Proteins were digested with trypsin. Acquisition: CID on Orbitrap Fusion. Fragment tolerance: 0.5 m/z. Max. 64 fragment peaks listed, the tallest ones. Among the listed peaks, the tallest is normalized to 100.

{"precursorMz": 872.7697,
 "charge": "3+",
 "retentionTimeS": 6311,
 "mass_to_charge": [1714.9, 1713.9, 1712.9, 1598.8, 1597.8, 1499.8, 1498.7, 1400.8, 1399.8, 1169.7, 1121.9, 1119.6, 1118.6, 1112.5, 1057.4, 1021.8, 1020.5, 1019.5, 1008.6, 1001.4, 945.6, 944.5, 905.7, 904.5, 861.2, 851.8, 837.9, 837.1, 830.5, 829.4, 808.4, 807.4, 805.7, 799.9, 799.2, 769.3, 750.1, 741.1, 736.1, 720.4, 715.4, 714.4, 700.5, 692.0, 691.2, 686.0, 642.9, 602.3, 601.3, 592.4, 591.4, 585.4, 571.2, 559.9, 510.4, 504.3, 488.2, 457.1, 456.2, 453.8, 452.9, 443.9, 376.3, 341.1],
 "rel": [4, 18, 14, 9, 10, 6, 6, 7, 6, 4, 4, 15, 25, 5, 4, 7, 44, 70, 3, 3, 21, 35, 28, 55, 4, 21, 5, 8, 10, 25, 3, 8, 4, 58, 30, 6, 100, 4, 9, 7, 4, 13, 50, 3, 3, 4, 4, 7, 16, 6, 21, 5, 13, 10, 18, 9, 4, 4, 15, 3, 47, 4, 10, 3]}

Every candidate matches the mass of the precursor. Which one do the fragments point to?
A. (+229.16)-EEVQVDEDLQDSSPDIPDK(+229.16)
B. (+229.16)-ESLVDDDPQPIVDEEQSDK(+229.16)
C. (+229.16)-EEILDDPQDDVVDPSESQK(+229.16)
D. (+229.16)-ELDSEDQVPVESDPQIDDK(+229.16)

Choice C, (+229.16)-EEILDDPQDDVVDPSESQK(+229.16). Matched ions (b and y): 5 for A, 2 for B, 23 for C and 3 for D.

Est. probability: 99%
Fragment annotation:
- 376.3: y1
- 452.9: y6(2+)
- 488.2: b2
- 504.3: y2
- 510.4: y7(2+)
- 559.9: y8(2+)
- 591.4: y3
- 592.4: y3+i
- 601.3: b3
- 602.3: b3+i
- 642.9: b9(2+)
- 700.5: b10(2+)
- 714.4: b4
- 720.4: y4
- 750.1: b11(2+)
- 799.2: b12(2+)
- 807.4: y5
- 808.4: y5+i
- 829.4: b5
- 830.5: b5+i
- 837.1: y13(2+)
- 904.5: y6
- 944.5: b6
- 945.6: b6+i
- 1001.4: y7-18
- 1008.6: y16(2+)
- 1019.5: y7
- 1020.5: y7+i
- 1118.6: y8
- 1119.6: y8+i
- 1169.7: b8
- 1399.8: b10
- 1498.7: b11
- 1499.8: b11+i
- 1597.8: b12
- 1598.8: b12+i
- 1712.9: b13
- 1713.9: b13+i